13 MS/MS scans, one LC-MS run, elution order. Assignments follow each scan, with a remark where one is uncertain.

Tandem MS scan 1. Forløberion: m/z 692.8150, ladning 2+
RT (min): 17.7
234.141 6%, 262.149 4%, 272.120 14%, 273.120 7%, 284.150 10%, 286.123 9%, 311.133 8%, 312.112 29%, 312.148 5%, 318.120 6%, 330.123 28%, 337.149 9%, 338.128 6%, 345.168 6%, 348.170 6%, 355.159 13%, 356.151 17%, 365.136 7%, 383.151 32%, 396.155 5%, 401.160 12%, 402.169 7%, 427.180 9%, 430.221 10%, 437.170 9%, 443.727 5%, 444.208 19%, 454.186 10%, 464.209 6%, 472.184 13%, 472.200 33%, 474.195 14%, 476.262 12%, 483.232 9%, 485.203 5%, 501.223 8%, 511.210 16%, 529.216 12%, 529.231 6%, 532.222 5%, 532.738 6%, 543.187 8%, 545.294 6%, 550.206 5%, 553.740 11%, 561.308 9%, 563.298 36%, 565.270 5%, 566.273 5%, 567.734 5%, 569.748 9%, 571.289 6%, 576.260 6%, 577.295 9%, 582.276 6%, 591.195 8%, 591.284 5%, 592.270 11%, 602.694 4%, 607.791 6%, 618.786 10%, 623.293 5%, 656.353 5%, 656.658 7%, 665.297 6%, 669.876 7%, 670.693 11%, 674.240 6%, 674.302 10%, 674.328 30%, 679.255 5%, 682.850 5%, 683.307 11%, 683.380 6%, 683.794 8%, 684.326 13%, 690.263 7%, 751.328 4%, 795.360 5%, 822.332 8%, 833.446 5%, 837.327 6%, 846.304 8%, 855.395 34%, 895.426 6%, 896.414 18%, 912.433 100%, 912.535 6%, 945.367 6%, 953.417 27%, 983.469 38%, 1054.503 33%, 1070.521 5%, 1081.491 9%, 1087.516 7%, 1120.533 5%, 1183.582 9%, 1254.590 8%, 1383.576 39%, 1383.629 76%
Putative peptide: EAEAAGYESLESK picked at isotope +1, probability 0.99
PTMs: none
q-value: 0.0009
Labelled peaks: y2 = 234.141 | AEA internal = 272.120 | b3-H2O = 312.112 | b3 = 330.123 | y3-H2O = 345.168 | b4-H2O = 383.151 | b4 = 401.160 | a5 = 444.208 | b5-H2O = 454.186 | b5 = 472.200 | y4 = 476.262 | y9-H2O^2 = 483.232 | a6 = 501.223 | b6-H2O = 511.210 | b6 = 529.231 | y5-H2O = 545.294 | y5 = 563.298 | y11^2 = 592.270 | y12-H2O^2 = 618.786 | y6-H2O = 674.328 | parent-H2O^2 = 683.307 | parent-NH3^2 = 683.794 | y7 = 855.395 | y8 = 912.433 | y9 = 983.469 | y10 = 1054.503 | y12 = 1254.590

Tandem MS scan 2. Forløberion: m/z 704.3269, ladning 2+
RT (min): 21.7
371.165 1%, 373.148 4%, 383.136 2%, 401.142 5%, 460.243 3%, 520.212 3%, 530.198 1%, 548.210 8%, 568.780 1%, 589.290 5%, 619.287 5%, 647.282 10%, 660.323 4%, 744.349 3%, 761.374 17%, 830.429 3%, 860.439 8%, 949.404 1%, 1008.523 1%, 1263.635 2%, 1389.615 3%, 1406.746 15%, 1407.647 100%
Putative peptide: C(pyrocam)KEFVTAEGQQK, probability 0.70
Labelled peaks: a3 = 373.148 | b3-H2O = 383.136 | b3 = 401.142 | y4 = 460.243 | b4-H2O = 530.198 | b4 = 548.210 | y10^2 = 568.780 | y5 = 589.290 | a5 = 619.287 | b5 = 647.282 | y6 = 660.323 | y7-NH3 = 744.349 | y7 = 761.374 | y8 = 860.439 | parent = 1407.647

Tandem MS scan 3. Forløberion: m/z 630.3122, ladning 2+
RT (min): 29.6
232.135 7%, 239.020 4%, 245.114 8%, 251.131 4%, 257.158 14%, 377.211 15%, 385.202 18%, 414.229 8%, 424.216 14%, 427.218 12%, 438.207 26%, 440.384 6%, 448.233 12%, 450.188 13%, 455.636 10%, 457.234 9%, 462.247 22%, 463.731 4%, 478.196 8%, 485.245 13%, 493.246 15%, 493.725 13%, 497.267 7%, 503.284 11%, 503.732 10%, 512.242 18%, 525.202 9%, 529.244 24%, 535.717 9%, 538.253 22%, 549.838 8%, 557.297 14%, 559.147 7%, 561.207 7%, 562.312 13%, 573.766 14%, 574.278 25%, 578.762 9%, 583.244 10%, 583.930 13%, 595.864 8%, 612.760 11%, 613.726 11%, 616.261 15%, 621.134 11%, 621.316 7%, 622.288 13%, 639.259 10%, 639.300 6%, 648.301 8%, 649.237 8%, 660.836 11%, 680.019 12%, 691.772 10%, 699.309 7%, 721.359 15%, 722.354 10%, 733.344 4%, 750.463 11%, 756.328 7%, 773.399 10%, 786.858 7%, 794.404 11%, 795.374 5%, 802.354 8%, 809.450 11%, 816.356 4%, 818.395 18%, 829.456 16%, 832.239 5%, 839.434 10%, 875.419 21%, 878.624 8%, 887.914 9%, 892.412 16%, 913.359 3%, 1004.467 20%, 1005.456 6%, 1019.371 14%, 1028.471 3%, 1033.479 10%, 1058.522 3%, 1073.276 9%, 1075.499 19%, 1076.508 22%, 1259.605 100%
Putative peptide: LAGE(me)GPC(cam)VMVGR, probability 0.80
Labelled peaks: y2 = 232.135 | b4 = 385.202 | b5-H2O = 424.216 | y8^2 = 438.207 | y4 = 462.247 | y10-H2O^2 = 529.244 | y10^2 = 538.253 | y11^2 = 573.766 | parent-H2O^2 = 621.316 | b7 = 699.309 | y7 = 818.395 | y8 = 875.419 | b10 = 1028.471 | y10 = 1075.499 | y10 13C = 1076.508

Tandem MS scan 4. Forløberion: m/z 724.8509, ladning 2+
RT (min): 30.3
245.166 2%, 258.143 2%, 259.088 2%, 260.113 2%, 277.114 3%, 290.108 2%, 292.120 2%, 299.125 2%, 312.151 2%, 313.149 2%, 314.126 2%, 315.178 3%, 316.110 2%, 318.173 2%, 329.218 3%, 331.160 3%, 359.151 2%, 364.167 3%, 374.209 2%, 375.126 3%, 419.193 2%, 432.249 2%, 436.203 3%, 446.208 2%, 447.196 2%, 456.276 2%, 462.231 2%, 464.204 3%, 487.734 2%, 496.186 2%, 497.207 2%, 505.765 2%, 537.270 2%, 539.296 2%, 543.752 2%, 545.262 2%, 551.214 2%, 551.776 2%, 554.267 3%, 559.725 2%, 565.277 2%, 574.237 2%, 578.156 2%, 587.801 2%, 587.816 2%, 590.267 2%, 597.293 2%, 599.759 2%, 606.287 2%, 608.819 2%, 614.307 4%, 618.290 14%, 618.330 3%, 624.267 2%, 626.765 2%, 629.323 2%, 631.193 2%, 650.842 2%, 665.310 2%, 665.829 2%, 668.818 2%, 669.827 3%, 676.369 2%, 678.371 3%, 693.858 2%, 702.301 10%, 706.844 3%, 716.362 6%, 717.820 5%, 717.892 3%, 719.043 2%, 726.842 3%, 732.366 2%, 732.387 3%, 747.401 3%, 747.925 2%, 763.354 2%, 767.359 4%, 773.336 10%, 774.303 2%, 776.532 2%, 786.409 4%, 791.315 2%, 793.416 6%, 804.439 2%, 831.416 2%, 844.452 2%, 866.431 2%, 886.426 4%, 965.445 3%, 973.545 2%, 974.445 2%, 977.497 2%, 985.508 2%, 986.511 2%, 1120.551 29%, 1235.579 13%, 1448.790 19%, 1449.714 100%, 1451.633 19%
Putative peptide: TASGFVLAGASHETT, probability 0.85
PTMs: none
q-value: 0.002
Cleavage: one end was not made by the enzyme
Labelled peaks: b5-H2O = 446.208 | b6-H2O = 545.262 | y5 = 574.237 | b7 = 676.369 | y7 = 702.301 | b8 = 747.401 | y8 = 773.336 | b9-H2O = 786.409 | b9 = 804.439 | y9 = 886.426 | y10 = 985.508 | y10 13C = 986.511

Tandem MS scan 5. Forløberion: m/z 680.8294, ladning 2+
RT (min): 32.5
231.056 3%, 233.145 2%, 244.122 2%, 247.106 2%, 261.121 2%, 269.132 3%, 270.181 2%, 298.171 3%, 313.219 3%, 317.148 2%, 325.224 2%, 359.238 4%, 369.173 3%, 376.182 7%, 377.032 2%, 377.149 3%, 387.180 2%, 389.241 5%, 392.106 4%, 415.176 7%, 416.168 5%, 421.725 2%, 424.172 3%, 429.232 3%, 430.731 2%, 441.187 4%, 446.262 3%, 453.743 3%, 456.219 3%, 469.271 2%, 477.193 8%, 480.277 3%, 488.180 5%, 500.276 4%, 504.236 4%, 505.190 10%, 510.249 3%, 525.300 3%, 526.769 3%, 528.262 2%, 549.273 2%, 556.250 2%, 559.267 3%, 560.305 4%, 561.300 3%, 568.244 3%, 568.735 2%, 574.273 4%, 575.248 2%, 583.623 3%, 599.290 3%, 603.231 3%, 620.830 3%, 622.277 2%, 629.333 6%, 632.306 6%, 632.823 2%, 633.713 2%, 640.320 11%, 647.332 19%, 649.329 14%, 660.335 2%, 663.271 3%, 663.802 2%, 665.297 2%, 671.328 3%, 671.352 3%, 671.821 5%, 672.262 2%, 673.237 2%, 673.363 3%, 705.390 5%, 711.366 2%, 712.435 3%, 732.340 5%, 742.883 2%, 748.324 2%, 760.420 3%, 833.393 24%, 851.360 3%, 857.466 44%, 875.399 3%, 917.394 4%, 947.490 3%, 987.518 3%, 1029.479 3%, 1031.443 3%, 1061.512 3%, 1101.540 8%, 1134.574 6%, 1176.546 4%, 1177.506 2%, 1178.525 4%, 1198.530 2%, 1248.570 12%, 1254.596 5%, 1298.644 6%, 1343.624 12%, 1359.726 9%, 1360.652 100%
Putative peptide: IADDITDEEAIR, probability 0.75
Labelled peaks: y3 = 359.238 | b4 = 415.176 | b5-H2O = 510.249 | b5 = 528.262 | parent-H2O^2 = 671.821 | y6 = 732.340 | y7 = 833.393 | y9 = 1061.512 | y10 = 1176.546 | parent = 1360.652

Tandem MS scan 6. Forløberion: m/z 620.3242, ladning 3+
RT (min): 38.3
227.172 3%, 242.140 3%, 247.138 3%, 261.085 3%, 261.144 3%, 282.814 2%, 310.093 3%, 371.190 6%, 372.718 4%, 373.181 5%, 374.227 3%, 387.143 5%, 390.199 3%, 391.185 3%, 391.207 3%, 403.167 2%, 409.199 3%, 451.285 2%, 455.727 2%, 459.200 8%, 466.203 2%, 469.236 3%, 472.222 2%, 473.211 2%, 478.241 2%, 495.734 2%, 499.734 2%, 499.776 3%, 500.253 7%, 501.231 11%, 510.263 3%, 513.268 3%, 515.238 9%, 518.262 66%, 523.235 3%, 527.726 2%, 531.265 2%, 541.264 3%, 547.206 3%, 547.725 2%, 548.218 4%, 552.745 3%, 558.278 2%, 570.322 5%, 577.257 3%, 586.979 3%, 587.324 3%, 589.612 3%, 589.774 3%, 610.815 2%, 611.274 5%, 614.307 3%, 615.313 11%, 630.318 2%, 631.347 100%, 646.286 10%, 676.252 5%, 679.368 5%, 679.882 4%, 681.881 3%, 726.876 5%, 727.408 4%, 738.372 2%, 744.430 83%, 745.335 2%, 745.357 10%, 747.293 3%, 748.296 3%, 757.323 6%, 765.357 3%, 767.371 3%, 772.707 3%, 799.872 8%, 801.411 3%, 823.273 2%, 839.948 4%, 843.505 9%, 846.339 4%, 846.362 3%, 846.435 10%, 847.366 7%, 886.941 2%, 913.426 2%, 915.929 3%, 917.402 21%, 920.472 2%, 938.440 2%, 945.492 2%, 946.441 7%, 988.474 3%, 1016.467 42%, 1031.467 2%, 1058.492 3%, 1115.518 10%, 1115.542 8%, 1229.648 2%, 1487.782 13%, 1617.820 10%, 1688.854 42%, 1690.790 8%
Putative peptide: ELFLQIVYGRTQSAFS, probability 0.25; else ELFQLIVYGRTQSAFS, probability 0.15
Labelled peaks for the first candidate: b3 = 390.199 | YGRT internal = 478.241 | y9-H2O^2 = 499.734 | y10^2 = 558.278 | b5-NH3 = 614.307 | b5 = 631.347 | y13-NH3^2 = 726.876 | b6-NH3 = 727.408 | b6 = 744.430 | b7 = 843.505 | y9 = 1016.467 | y10 = 1115.542

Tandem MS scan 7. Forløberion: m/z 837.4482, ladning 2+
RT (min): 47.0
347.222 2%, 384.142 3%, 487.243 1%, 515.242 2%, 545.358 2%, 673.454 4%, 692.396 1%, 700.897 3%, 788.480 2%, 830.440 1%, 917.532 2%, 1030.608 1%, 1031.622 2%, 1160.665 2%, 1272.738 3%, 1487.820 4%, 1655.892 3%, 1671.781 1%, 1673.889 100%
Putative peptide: DASQLELEDKVVSIK, probability 0.99
PTMs: none
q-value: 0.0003
Cleavage: one end was not made by the enzyme
Labelled peaks: y3 = 347.222 | a5 = 487.243 | b5 = 515.242 | y5 = 545.358 | y6 = 673.454 | y12^2 = 700.897 | y7 = 788.480 | y8 = 917.532 | y9 = 1030.608 | y11 = 1272.738 | y13 = 1487.820 | parent = 1673.889

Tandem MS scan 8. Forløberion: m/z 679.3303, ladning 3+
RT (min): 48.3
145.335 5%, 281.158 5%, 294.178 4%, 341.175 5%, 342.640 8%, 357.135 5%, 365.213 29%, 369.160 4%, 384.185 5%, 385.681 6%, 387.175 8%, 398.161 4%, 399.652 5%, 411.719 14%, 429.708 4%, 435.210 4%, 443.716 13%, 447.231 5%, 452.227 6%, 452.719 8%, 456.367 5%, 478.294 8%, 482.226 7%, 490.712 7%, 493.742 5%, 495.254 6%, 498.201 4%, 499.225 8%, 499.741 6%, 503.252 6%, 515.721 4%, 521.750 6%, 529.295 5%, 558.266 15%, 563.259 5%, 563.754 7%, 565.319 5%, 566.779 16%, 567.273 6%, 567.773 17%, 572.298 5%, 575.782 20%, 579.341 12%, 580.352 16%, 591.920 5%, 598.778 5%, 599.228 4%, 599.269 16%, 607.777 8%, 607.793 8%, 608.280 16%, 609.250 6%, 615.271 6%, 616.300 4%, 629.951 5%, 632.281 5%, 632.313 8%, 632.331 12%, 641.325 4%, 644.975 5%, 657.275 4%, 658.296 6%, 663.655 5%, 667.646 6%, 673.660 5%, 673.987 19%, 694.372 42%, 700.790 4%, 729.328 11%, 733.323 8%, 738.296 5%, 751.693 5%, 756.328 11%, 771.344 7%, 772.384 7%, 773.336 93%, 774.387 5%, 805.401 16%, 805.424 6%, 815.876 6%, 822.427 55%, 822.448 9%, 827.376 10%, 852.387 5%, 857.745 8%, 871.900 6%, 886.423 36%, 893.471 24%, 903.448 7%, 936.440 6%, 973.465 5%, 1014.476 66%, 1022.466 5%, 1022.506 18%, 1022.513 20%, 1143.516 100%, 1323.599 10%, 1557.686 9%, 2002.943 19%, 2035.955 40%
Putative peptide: NGADKESALQEAQDTLAFK, probability 0.99
PTMs: none
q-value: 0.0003
Cleavage: one end was not made by the enzyme
Labelled peaks: y2 = 294.178 | y3 = 365.213 | b8^2 = 387.175 | y7^2 = 411.719 | b9-NH3^2 = 435.210 | b9^2 = 443.716 | y8^2 = 447.231 | y4 = 478.294 | b10-NH3^2 = 499.225 | y9-NH3^2 = 503.252 | b11-H2O^2 = 563.259 | b11-NH3^2 = 563.754 | y10-H2O^2 = 566.779 | y10-NH3^2 = 567.273 | y10^2 = 575.782 | y5 = 579.341 | b12-H2O^2 = 598.778 | b12-NH3^2 = 599.269 | b12^2 = 607.793 | b6 = 615.271 | y11^2 = 632.331 | parent-NH3^3 = 673.660 | y6 = 694.372 | b14^2 = 729.328 | b8-NH3 = 756.328 | b15-NH3^2 = 771.344 | b8 = 773.336 | y7-NH3 = 805.401 | y7 = 822.427 | b16-H2O^2 = 827.376 | b17^2 = 871.900 | b9 = 886.423 | y8 = 893.471 | b18-H2O^2 = 936.440 | b10 = 1014.476 | y9 = 1022.513 | b11 = 1143.516

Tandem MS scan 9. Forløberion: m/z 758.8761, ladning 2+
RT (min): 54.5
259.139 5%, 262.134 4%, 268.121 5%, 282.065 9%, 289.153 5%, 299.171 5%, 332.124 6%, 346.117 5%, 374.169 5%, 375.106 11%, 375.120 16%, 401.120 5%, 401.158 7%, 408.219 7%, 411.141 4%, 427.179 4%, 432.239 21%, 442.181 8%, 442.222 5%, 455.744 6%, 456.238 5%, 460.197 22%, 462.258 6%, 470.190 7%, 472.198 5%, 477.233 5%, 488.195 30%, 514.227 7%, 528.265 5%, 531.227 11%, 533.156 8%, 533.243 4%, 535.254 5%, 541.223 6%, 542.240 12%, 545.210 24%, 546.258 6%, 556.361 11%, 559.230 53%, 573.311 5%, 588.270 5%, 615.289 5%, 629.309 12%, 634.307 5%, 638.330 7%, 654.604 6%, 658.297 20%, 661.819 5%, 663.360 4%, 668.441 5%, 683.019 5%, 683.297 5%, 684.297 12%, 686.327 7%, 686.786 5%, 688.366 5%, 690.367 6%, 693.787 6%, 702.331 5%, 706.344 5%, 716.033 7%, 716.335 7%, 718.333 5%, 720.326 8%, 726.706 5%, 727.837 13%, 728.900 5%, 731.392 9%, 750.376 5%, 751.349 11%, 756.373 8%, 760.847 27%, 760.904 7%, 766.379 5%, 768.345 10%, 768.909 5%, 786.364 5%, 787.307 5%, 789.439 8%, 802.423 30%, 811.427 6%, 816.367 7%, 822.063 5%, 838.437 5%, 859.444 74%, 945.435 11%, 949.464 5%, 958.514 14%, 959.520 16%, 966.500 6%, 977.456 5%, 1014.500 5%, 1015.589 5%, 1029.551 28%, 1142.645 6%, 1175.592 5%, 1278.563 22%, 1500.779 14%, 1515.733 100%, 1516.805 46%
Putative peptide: SDDGLAVGAGLEDLGK, probability 0.90
PTMs: none
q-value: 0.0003
Cleavage: one end was not made by the enzyme
Labelled peaks: AVGA internal = 299.171 | b4 = 375.120 | y4 = 432.239 | a5 = 460.197 | b5-H2O = 470.190 | b5 = 488.195 | b6-H2O = 541.223 | b6 = 559.230 | b7 = 658.297 | y15-H2O^2 = 706.344 | y7 = 731.392 | parent-NH3^2 = 750.376 | b9-H2O = 768.345 | b9 = 786.364 | y8 = 802.423 | y9 = 859.444 | y10 = 958.514 | y10 13C = 959.520 | y11 = 1029.551 | y12 = 1142.645

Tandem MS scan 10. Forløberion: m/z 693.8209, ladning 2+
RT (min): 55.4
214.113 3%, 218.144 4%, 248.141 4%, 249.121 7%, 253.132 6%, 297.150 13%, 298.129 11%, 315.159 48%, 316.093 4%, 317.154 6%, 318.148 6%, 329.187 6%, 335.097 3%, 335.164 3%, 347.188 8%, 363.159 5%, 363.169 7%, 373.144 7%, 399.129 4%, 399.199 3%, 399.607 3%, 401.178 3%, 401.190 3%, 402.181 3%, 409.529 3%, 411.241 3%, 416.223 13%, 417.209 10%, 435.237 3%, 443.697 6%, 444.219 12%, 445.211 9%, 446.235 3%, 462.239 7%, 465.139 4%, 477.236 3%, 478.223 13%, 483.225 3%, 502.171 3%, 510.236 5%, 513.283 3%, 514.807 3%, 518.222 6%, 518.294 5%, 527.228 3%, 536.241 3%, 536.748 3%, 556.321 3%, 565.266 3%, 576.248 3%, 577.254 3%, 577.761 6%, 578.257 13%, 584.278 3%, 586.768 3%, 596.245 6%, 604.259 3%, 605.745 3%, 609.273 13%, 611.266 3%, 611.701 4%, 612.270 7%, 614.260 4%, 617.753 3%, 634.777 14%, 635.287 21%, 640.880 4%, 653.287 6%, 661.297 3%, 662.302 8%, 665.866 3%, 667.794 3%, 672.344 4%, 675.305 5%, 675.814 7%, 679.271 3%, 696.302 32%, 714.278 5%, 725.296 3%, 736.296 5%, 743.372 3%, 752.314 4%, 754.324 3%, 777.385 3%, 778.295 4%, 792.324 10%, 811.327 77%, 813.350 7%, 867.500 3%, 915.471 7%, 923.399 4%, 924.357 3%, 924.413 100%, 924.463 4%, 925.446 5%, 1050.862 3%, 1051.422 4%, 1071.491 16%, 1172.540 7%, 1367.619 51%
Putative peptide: VNTFIDSMMEAK picked at isotope +1, probability 0.99
PTMs: none
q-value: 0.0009
Labelled peaks: TF internal = 249.121 | b3-H2O = 297.150 | y3-H2O = 329.187 | y3 = 347.188 | b4-H2O = 444.219 | b4-NH3 = 445.211 | b4 = 462.239 | TFID internal = 477.236 | y9^2 = 536.241 | y9^2 13C = 536.748 | y10-H2O^2 = 577.761 | y10-NH3^2 = 578.257 | y10^2 = 586.768 | y5 = 609.273 | y11-H2O^2 = 634.777 | y11-NH3^2 = 635.287 | b6-H2O = 672.344 | y6-NH3 = 679.271 | y6 = 696.302 | b7 = 777.385 | y7 = 811.327 | y8 = 924.413 | y9 = 1071.491 | y10 = 1172.540

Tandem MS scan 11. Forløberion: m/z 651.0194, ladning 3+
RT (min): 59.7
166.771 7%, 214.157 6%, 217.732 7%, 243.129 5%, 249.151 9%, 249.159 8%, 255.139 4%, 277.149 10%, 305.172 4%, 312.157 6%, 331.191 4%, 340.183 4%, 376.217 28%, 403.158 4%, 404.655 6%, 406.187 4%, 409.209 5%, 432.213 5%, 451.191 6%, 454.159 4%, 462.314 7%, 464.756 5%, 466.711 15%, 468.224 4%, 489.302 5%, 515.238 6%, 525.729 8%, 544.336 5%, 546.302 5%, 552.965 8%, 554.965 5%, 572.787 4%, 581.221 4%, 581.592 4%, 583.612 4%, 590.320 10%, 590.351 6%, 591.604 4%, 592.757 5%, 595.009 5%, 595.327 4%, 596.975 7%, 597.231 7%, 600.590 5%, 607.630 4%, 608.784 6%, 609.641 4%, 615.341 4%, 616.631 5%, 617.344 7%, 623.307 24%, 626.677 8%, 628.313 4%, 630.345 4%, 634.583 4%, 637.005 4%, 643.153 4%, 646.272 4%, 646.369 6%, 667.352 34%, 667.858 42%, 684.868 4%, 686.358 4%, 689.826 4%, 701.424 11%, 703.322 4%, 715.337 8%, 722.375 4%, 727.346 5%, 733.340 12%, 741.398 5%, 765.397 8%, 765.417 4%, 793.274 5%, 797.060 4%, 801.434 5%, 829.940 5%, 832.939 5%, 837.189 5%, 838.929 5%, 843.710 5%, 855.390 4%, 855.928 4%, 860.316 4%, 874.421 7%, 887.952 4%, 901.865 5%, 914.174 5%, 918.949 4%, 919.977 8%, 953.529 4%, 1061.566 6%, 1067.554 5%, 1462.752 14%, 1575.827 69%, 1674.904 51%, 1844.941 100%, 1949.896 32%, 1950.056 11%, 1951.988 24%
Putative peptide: LYVLEGSKPIEVPELHAG, probability 0.45; else LYVLEGSKPLEVPELHAG, probability 0.45
Labelled peaks for the first candidate: a2 = 249.159 | b2 = 277.149 | y6^2 = 312.157 | PIE internal = 340.183 | b3 = 376.217 | b4 = 489.302 | y11^2 = 595.327 | b11^2 = 615.341 | y6 = 623.307 | y13^2 = 667.352 | y13^2 13C = 667.858 | y7 = 722.375 | y10 = 1061.566 | y14 = 1462.752 | y15 = 1575.827 | y16 = 1674.904

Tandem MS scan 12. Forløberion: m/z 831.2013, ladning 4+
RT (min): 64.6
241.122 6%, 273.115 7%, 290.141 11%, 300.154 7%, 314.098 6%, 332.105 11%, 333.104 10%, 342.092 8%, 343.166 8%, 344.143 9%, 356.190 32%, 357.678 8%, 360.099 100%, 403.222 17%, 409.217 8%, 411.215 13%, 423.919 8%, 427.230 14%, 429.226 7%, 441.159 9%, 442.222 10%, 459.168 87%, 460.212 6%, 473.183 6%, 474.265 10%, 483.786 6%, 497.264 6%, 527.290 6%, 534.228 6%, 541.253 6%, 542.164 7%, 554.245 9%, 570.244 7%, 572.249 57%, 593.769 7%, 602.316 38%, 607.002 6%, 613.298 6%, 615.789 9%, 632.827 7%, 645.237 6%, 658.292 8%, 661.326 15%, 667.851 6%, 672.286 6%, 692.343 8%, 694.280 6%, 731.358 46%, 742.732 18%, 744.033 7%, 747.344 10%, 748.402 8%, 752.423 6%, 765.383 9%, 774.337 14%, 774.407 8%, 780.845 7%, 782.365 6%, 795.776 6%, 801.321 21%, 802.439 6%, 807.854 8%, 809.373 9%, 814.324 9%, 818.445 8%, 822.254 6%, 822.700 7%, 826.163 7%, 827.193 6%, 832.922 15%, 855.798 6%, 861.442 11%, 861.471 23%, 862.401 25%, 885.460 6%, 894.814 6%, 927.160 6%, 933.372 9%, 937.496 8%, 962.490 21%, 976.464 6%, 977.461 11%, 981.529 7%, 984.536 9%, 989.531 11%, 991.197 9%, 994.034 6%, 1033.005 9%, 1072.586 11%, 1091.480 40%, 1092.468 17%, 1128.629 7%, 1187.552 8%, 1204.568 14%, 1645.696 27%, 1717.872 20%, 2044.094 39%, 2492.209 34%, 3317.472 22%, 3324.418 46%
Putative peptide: (cam)-GQLAVNTPVEIVGIRPTQQTTVTSIETFHK, probability 0.35
Labelled peaks: b3 = 356.190 | b4-H2O = 409.217 | b4 = 427.230 | y5 = 661.326 | y6 = 774.407 | y21^3 = 795.776 | y7 = 861.442 | y24^3 = 894.814 | b9 = 937.496 | y8 = 962.490 | y27^3 = 989.531 | y17^2 = 994.034 | y20^2 = 1128.629 | y15 = 1717.872 | y18 = 2044.094

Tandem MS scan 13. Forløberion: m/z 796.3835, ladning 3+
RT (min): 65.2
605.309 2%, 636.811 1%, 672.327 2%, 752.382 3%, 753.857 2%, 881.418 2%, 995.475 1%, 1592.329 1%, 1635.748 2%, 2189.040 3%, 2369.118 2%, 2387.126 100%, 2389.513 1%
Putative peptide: PTAQFDGLKANEAYEFPMMVK, probability 0.90
PTMs: none
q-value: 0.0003
Cleavage: one end was not made by the enzyme
Labelled peaks: y5 = 605.309 | b12^2 = 636.811 | b13^2 = 672.327 | y6 = 752.382 | b14^2 = 753.857 | y7 = 881.418 | y17^2 = 995.475 | b15 = 1635.748 | y19 = 2189.040 | parent = 2387.126

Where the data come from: The peptides result from digestion with trypsin.